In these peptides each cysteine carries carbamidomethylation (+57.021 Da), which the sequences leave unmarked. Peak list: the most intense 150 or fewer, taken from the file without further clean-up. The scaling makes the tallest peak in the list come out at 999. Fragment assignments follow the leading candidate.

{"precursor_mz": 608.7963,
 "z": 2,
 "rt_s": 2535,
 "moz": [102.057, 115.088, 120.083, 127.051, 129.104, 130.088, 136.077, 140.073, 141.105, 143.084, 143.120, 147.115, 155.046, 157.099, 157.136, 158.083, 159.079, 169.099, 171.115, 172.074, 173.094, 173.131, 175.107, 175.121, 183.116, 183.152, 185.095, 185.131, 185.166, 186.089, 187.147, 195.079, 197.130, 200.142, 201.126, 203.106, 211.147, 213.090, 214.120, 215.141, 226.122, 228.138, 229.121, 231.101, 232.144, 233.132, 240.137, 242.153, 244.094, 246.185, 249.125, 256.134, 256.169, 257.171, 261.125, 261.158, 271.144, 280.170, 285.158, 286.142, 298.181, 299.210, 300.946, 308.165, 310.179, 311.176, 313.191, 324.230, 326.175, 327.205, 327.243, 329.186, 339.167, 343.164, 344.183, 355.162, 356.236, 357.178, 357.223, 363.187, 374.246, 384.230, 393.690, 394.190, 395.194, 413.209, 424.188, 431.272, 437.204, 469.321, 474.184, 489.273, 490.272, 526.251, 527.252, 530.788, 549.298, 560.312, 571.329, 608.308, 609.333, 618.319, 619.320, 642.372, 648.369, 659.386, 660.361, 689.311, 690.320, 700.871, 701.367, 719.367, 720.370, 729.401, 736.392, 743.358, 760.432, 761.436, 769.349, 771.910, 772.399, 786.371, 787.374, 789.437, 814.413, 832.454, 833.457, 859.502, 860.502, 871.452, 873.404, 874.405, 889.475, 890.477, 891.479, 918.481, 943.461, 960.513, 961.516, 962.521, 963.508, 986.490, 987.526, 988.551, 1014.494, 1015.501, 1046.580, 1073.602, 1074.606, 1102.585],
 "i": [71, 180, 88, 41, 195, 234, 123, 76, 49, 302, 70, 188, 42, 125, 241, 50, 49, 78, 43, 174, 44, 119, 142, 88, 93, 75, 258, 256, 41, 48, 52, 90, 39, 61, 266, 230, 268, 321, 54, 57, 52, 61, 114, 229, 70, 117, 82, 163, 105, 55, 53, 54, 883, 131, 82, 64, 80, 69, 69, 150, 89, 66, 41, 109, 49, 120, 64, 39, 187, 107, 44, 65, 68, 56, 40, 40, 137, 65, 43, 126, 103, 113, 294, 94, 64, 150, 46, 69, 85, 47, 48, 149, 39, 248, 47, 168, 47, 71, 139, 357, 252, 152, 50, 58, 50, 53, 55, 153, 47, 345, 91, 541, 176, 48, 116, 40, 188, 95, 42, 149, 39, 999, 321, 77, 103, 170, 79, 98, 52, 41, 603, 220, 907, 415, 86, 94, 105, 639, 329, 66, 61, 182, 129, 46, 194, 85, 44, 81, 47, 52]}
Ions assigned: 786.37 = y6 | 873.40 = y7 | 213.09 = b2-H2O | 787.37 = y6 M+1 | 393.69 = y6++ | 526.25 = y4 | 203.11 = a2 | 231.10 = b2 | 874.41 = y7 M+1 | 326.18 = b3-H2O | 986.49 = y8 | 689.31 = y5 | 413.21 = b4-H2O | 363.19 = y3 | 136.08 = Imm-Y | 394.19 = y6++ M+1 | 298.18 = ISP internal | 175.12 = y1 | 437.20 = y7++ | 102.06 = a1 | 232.14 = y2 | 280.17 = ISP-H2O internal | 690.32 = y5 M+1 | 527.25 = y4 M+1 | 769.35 = y6-NH3 | 344.18 = b3
Top hit: ETISPYYMGR
P(correct): 0.99
Modifications: none
Molecular formula: C54H81N13O17S
Measured neutral mass: 1215.578 Da
Order not shown by the fragments: E1-T2
Further peaks fit a co-eluting peptide: AALAGLTEDQVK (2+, m/z 608.34): 143.08 = b2 | 147.12 = y1 | 246.19 = y2 | 256.17 = b3 | 327.21 = b4 | 374.25 = y3 | 384.23 = b5 | 489.27 = y4 | 618.32 = y5 | 719.37 = y6 | 832.45 = y7 | 889.48 = y8 | 960.51 = y9 | 1073.60 = y10

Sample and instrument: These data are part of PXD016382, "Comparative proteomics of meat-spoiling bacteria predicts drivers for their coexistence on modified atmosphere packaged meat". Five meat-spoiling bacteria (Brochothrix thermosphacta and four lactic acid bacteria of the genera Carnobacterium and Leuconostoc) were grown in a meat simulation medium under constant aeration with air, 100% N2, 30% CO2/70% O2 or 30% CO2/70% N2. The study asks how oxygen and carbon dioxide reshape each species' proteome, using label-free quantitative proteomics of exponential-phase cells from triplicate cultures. Sample conditions: material: bacterial cells; medium: meat simulation medium; time: exponential growth phase. Enzymatic digestion was performed using trypsin. Instrument: Q Exactive HF-X; fragmentation: HCD.